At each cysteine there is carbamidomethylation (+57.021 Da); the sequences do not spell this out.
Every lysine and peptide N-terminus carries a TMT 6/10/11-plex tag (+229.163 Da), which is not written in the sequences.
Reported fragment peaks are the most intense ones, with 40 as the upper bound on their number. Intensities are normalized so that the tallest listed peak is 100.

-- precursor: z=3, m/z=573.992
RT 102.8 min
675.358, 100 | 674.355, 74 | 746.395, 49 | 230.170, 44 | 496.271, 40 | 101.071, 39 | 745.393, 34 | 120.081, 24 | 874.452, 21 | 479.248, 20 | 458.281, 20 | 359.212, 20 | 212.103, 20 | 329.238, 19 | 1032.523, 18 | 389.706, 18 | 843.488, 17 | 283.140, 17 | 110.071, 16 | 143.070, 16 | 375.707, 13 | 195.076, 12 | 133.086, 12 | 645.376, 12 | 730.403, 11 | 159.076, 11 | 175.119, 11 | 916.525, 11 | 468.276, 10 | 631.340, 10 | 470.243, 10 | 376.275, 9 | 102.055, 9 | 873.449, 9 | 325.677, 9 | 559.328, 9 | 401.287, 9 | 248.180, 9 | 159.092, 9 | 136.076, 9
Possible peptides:
#1 EHPGQVLVDDILR (0.99)
Mods: only the fixed ones
Elemental formula: C73[13C]4H127N20[15N]O23
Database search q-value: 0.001
Protein match: Fc gamma binding protein (FCGBP, A0A3Q2I7S8)
Measured neutral mass: 1718.954 Da
Order not fixed by the main ion series: P3-G4
Peak identities: y1 (175.12) | y3 (401.29) | y5 (631.34) | y6 (730.40) | y7 (843.49) | b1 (359.21) | b2 (496.27) | b4^2 (325.68) | b5^2 (389.71) | a2 (468.28) | internal-PGQ (283.14) | immonium Q (101.07) | immonium E (102.06) | immonium H (110.07) | whole tag (230.17)

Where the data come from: Material from Equus caballus was analysed. Conditions of this sample: material: saliva; mixed conditions: acute abdominal disease and healthy horses with pooled internal standard. For digestion, trypsin was used. Measurements were performed with Q Exactive Plus as the instrument.